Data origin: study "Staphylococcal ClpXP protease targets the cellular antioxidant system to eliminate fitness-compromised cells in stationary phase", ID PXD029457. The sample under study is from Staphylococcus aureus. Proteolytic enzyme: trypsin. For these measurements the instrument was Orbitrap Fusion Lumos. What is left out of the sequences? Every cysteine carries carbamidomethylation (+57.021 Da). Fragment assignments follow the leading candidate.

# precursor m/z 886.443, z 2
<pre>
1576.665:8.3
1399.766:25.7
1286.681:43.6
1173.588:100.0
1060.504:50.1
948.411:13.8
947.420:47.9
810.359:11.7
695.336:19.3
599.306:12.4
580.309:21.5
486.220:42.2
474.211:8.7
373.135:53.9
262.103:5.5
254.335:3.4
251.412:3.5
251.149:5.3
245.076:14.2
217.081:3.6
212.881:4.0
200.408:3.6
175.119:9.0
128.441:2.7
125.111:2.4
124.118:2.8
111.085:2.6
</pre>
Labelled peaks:
m/z 175.119: y1 +R
m/z 580.309: y4 +YLE
m/z 695.336: y5 +D
m/z 810.359: y6 +D
m/z 947.420: y7 +H
m/z 474.211: y7²⁺
m/z 1060.504: y8 +I
m/z 1173.588: y9 +I
m/z 1286.681: y10 +I
m/z 1399.766: y11 +L
m/z 245.076: b2 +DE
m/z 373.135: b3 +Q
m/z 486.220: b4 +L
m/z 599.306: b5 +I
m/z 217.081: a2
m/z 251.149: int. IH
Sequence: DEQLIIIHDDYLER
Estimated confidence: highly likely, 90%
Modifications: none
Calculated mass: 1770.8788 Da
Bonds covered: 10 of 13
Precursor neutral mass: 1770.871 Da
Order not fixed by the main ion series: D1-E2, Y11-E13